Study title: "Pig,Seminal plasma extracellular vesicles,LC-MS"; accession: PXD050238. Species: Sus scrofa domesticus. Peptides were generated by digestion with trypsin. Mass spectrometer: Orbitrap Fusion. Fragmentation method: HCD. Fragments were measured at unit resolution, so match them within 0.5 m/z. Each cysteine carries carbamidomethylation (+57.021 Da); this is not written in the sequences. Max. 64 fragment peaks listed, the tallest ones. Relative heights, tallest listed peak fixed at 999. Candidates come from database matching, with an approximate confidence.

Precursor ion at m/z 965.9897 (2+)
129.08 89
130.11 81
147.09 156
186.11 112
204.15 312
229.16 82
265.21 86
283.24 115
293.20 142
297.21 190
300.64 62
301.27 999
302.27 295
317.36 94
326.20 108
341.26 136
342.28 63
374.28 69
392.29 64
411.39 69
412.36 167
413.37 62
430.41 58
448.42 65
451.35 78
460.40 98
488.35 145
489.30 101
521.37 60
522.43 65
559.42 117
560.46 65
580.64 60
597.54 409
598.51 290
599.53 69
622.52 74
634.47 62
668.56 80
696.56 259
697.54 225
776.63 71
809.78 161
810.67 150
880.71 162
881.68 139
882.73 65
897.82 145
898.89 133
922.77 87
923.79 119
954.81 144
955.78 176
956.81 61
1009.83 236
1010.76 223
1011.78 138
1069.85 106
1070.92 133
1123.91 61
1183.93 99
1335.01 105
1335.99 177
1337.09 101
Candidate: [+42.0106]-SNPFAHLAEPLDPAQPGK
Confidence: very high, 99%
Modifications: acetylation on the N-terminus; Formula: C87H131N23O27; Monoisotopic mass: 1929.9585 Da; Matched intensity: 44%; Backbone bonds with an ion: 11 of 17; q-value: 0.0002; Precursor neutral mass: 1929.965 Da; Stretches of unproven order: S1-P3, P10-D12, P13-Q15
Marked peaks: 147.09: y1, 204.15: y2, 301.27: y3, 597.54: y6, 922.77: y9, 341.26: b3, 488.35: b4, 559.42: b5, 696.56: b6, 809.78: b7, 880.71: b8, 1009.83: b9, 1335.01: b12, 283.24: y3-18, 411.39: y4-18, 412.36: y4-17, 580.64: y6-17, 460.40: a4, 668.56: a6, 413.37: y4-17 isotope